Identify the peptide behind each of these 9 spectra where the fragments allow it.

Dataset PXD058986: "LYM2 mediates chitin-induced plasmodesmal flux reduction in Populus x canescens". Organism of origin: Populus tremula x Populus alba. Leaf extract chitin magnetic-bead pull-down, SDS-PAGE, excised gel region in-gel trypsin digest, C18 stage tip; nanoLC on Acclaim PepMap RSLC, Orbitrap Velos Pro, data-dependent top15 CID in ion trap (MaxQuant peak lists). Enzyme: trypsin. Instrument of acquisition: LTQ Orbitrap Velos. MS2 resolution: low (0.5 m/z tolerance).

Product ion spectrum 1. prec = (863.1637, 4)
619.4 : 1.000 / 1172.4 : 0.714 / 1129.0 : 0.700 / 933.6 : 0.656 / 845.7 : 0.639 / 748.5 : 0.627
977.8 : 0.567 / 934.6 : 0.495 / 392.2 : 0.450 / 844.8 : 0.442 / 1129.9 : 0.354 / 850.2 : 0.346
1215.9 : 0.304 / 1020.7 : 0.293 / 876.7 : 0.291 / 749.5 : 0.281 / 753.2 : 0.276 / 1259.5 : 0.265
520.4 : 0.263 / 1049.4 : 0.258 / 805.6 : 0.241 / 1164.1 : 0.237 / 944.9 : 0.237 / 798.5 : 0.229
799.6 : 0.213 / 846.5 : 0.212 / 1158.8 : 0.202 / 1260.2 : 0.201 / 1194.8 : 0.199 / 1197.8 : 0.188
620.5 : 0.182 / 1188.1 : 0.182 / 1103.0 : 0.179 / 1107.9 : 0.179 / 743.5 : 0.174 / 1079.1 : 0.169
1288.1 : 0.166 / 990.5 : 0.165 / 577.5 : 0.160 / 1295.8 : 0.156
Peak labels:
392.2 → y4
520.4 → y5
619.4 → y6
620.5 → y6 M+1
748.5 → y7
749.5 → y7 M+1
844.8 → y16²⁺
933.6 → y9
934.6 → y9 M+1
944.9 → b24³⁺
977.8 → b25³⁺
1020.7 → y10
1049.4 → b27³⁺
1079.1 → b17²⁺
1129.0 → b18²⁺
1172.4 → b19²⁺
1194.8 → y12
1215.9 → b20²⁺
1259.5 → b21²⁺
1288.1 → b22²⁺
Potential peptides:
- (cam)-KDIENQYETQITQIEHEVSSSGQEVQSSAK [unlikely, 10%]
- KDIENQYE(cam)TQITQIEHEVSSSGQEVQSSAK [unlikely, 5%]
- KDIE(cam)NQYETQITQIEHEVSSSGQEVQSSAK [unlikely, 5%]
- KD(cam)IENQYETQITQIEHEVSSSGQEVQSSAK [unlikely, 5%]
- another sequence or form [likely, 75%]
Positional isomers that this scan does not fully resolve.
Observed mass: 3448.626 Da

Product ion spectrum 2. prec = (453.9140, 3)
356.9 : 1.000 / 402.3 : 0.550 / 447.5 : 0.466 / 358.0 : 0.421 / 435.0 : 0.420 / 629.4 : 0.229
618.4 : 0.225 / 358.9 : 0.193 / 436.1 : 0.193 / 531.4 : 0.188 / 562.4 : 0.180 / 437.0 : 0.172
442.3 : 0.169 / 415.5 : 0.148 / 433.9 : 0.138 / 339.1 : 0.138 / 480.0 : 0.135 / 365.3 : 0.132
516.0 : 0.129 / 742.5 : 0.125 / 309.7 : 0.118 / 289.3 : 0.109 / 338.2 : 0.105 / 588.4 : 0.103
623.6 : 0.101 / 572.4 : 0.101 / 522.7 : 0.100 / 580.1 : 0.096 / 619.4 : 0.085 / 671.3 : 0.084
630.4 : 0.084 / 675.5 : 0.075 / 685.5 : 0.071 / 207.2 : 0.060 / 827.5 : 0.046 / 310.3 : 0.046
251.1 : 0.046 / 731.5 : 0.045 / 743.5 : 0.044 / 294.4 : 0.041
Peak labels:
289.3 → y2
309.7 → y5²⁺
402.3 → y3
415.5 → b7²⁺
480.0 → b8²⁺
516.0 → y8²⁺
531.4 → y4
580.1 → y9²⁺
618.4 → y5
619.4 → y5 M+1
623.6 → y10²⁺
629.4 → b5
630.4 → b5 M+1
731.5 → y6
742.5 → b6
743.5 → b6 M+1
Potential peptides:
- NSKIE(cam)ISELNR [possible, 60%]
- NSK(cam)IEISELNR [unlikely, 10%]
- another sequence or form [unlikely, 30%]
Positional isomers that this scan does not fully resolve.
Observed mass: 1358.720 Da

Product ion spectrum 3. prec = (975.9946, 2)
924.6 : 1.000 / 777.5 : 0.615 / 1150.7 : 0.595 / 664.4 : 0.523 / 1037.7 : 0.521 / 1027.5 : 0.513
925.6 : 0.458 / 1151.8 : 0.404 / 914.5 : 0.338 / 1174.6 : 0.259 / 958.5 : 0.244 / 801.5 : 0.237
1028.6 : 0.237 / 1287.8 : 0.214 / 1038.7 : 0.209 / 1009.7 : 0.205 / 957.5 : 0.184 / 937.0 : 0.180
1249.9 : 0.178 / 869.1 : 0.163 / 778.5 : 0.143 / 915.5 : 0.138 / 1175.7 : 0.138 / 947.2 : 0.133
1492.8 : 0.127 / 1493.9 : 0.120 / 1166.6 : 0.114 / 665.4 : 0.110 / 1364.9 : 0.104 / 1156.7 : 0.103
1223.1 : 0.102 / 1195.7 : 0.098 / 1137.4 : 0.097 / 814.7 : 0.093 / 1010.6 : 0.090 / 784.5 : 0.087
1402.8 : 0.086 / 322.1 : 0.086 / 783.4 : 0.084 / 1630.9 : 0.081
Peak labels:
322.1 → y2
664.4 → y5
665.4 → y5 M+1
777.5 → y6
778.5 → y6 M+1
783.4 → b7-H2O
801.5 → b7
869.1 → y14²⁺
914.5 → b8
915.5 → b8 M+1
924.6 → y7
925.6 → y7 M+1
1027.5 → b9
1028.6 → b9 M+1
1037.7 → y8
1038.7 → y8 M+1
1150.7 → y9
1151.8 → y9 M+1
1156.7 → b10-H2O
1174.6 → b10
1175.7 → b10 M+1
1249.9 → y10
1287.8 → b11
1364.9 → y11
1402.8 → b12
1492.8 → y12
1493.9 → y12 M+1
Potential peptides:
- DVN(deam)EQDVLLFIDNIFR [likely, 75%]
- DVNEQ(deam)DVLLFIDNIFR [unlikely, 20%]
Positional isomers that this scan does not fully resolve.
Observed mass: 1949.975 Da

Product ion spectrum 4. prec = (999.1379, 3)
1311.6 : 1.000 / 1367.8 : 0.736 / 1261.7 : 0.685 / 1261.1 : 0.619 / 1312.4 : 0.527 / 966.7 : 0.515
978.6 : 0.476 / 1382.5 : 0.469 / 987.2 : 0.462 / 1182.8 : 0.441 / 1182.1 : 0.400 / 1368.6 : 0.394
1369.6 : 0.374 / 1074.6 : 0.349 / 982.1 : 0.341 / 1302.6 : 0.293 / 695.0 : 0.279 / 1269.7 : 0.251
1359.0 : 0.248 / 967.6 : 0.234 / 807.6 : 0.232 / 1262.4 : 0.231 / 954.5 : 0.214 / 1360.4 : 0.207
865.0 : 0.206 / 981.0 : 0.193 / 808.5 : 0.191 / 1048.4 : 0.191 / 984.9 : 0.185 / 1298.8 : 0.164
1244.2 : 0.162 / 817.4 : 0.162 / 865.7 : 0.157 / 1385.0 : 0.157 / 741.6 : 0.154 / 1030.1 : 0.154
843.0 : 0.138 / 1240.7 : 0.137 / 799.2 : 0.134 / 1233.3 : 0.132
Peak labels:
807.6 → b15²⁺
966.7 → y10
967.6 → y10 M+1
1261.1 → b24²⁺ or y25²⁺
1269.7 → y13
1311.6 → y26²⁺
1367.8 → y27²⁺
1382.5 → y14
Potential peptides:
- NM(ox)ITGTSQADC(cam)AVLIIDSTTGGFEAGISK with a sodium ion in place of a proton (+21.982 Da); the site is not settled [possible, 40%]
- another sequence or form [possible, 60%]
Observed mass: 2994.392 Da

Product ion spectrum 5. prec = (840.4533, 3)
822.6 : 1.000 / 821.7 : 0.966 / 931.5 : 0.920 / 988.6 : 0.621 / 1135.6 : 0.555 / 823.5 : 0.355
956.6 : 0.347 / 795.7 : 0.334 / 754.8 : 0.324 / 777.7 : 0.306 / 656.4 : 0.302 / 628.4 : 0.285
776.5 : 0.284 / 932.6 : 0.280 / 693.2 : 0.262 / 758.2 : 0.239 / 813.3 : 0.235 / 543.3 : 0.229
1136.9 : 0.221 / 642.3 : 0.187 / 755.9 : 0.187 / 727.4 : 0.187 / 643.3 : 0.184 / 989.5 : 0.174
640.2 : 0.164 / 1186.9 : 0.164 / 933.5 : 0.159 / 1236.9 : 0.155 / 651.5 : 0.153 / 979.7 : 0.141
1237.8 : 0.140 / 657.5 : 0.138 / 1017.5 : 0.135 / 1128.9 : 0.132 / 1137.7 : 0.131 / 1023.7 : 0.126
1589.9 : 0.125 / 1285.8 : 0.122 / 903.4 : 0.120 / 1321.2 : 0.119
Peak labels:
543.3 → b5
628.4 → a6
642.3 → b12²⁺
656.4 → b6
657.5 → b6 M+1
693.2 → b13²⁺
931.5 → y9
988.6 → y10
989.5 → y10 M+1
1135.6 → y11
Potential peptides:
- (cam)-VETGVIKPGM(ox)VVTFGPTGLSTEVK [unlikely, 15%]
- (cam)-VETGVLKPGM(ox)VVTFGPTGLSTEVK [unlikely, 15%]
- another sequence or form [likely, 70%]
The sequence fits with Ile and with Leu.
Observed mass: 2518.338 Da

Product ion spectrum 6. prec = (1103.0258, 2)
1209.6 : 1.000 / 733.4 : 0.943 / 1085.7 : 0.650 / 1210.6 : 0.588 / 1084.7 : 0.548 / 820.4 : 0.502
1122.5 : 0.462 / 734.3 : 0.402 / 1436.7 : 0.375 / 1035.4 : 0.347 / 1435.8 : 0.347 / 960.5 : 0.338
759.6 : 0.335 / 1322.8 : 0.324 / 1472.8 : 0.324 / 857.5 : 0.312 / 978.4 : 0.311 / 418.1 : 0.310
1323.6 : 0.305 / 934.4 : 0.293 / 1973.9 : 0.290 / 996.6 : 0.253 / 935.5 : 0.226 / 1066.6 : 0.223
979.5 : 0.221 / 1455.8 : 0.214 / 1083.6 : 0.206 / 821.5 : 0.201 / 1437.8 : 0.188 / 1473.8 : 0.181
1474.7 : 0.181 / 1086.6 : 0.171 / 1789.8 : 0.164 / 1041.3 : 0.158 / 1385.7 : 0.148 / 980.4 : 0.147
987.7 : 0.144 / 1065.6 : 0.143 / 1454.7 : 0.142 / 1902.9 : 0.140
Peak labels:
418.1 → y4
733.4 → y7
734.3 → y7 M+1
820.4 → y8
821.5 → y8 M+1
934.4 → y9
978.4 → b9-H2O
979.5 → b9-H2O M+1
996.6 → b9
1035.4 → y10
1065.6 → b10-H2O
1083.6 → b10
1122.5 → y11
1209.6 → y12
1210.6 → y12 M+1
1322.8 → y13
1323.6 → y13 M+1
1385.7 → b13
1435.8 → y14
1436.7 → y14 M+1
1454.7 → b14-H2O
1455.8 → b14-NH3
1472.8 → b14
1473.8 → b14 M+1
1902.9 → b18
1973.9 → b19
Potential peptides:
- TSYGFDVLLSSTNSPAFN(deam)AGR [probable, 95%]
Chemical formula: C97H145N25O34; Matched intensity: 70%; Observed mass: 2204.037 Da

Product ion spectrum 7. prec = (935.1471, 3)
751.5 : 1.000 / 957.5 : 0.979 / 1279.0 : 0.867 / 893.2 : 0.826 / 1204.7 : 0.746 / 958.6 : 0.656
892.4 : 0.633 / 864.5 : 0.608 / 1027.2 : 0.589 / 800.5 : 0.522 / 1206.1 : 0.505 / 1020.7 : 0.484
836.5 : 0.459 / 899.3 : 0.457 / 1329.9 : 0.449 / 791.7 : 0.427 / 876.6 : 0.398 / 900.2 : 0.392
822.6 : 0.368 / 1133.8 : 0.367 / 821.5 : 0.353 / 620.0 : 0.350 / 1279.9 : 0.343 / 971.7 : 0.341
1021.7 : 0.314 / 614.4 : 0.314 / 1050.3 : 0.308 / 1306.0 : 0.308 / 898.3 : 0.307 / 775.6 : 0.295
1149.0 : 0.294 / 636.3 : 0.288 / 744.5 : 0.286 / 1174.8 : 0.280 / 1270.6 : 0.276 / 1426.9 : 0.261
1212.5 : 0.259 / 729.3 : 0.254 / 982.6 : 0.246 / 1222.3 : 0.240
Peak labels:
614.4 → b5
636.3 → y5
751.5 → y6
800.5 → b14²⁺
864.5 → y7
892.4 → b16²⁺
957.5 → b8
958.6 → b8 M+1
1020.7 → y9
1021.7 → y9 M+1
1027.2 → b19²⁺
1133.8 → y10
1149.0 → b21²⁺
1204.7 → y11
1222.3 → b22²⁺
1279.0 → b23²⁺
Potential peptides:
- RQETVEDVPC(pam)GNTVALVGLDQFITK [unlikely, 35%]
- another sequence or form [likely, 65%]
Observed mass: 2802.419 Da

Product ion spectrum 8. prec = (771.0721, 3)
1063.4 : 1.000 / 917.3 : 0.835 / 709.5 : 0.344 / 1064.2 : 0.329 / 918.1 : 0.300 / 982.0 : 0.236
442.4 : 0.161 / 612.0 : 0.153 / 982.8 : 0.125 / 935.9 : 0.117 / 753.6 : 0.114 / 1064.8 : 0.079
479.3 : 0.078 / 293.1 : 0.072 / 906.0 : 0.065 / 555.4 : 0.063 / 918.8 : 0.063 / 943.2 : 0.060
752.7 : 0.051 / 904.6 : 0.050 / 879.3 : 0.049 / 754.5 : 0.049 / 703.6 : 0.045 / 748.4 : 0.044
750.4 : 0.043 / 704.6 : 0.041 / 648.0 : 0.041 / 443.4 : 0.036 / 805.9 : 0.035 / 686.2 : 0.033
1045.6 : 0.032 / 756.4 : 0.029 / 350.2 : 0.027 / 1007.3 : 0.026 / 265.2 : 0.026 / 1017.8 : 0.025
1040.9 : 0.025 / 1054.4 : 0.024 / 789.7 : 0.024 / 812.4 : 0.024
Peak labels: none made
Potential peptides: unidentified
Observed mass: 2310.194 Da

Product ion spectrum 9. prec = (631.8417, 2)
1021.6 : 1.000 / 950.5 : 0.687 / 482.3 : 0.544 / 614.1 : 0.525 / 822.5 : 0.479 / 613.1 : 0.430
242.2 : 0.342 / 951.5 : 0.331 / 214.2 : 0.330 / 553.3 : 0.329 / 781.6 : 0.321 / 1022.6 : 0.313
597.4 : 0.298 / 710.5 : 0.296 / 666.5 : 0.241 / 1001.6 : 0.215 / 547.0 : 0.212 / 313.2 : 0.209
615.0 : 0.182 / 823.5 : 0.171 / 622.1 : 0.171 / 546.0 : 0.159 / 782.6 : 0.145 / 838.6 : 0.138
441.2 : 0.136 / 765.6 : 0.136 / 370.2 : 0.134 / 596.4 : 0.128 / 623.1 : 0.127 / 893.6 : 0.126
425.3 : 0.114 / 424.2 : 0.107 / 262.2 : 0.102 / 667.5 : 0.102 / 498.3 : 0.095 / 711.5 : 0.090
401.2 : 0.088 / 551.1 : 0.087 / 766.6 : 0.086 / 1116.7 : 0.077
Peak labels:
214.2 → a2
242.2 → b2
262.2 → y2
313.2 → b3
370.2 → b4
424.2 → b5-NH3
425.3 → y3
441.2 → b5
482.3 → y4
498.3 → b6
553.3 → y5
597.4 → b7
666.5 → y6
667.5 → y6 M+1
710.5 → b8
711.5 → b8 M+1
765.6 → y7
766.6 → y7 M+1
781.6 → b9
782.6 → b9 M+1
822.5 → y8
823.5 → y8 M+1
838.6 → b10
893.6 → y9
950.5 → y10
951.5 → y10 M+1
1001.6 → b11
1021.6 → y11
1022.6 → y11 M+1
Potential peptides:
- (cam)-AIAGAGVLAGYDK [likely, 70%]
- another sequence or form [unlikely, 30%]
Observed mass: 1261.669 Da